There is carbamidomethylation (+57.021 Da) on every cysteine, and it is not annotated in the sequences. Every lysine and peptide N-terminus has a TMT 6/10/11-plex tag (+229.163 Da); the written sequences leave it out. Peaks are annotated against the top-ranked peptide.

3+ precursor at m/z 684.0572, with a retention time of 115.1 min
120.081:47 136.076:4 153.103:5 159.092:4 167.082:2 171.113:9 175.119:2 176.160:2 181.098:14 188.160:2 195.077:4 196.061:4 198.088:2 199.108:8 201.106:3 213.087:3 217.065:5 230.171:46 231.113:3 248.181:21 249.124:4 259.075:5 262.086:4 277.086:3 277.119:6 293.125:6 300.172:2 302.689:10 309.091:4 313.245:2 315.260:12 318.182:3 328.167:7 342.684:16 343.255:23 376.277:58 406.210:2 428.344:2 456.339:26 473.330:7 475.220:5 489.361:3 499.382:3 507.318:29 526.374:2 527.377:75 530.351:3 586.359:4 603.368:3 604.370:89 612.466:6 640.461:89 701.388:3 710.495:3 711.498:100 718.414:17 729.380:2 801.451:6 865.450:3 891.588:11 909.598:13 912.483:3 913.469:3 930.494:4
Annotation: 376.277 -> y1 | 507.318 -> y2 | 604.370 -> y3 | 302.689 -> y3^2+ | 718.414 -> y4 | 865.450 -> y5 | 343.255 -> b1 | 456.339 -> b2 | 527.377 -> b3 | 640.461 -> b4 | 711.498 -> b5 | 909.598 -> b7 | 586.359 -> y3-18 | 701.388 -> y4-17 | 801.451 -> y5-64 | 930.494 -> y6-64 | 891.588 -> b7-18 | 315.260 -> a1 | 428.344 -> a2 | 499.382 -> a3 | 612.466 -> a4 | 171.113 -> internal PT-28 | 181.098 -> internal PT-18 | 199.108 -> internal PT | 231.113 -> internal TF-18 | 249.124 -> internal TF | 259.075 -> internal EM[+15.9949]-18 | 262.086 -> internal M[+15.9949]N | 277.086 -> internal EM[+15.9949] | 277.119 -> internal FE | 475.220 -> internal PTFE | 120.081 -> immonium F | 230.171 -> cleaved tag
Proposed sequence: ILALAPTFEM[+15.9949]NPMK
How sure: 0.99
Elemental formula: C88[13C]8H158N18[15N]2O24S2
Monoisotopic mass: 2049.1408 Da
Precursor error: +4.4 ppm
Source protein: Contactin-1 (Cntn1, P12960)

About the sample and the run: The sample was taken from Mus musculus. Triton X-100 insoluble spinal cord fraction, EasyPep trypsin/Lys-C digestion, TMT labelling, pooled, high-pH reversed-phase fractionation into 8 fractions, 135 min nanoLC gradient, Orbitrap Fusion Lumos, MS2 at 50k resolution. Recorded for this sample: material: spinal cord, Triton X-100 insoluble fraction; extract: 0.5% Triton X-100 insoluble fraction. For digestion, trypsin was used. For these measurements the instrument was Orbitrap Fusion Lumos.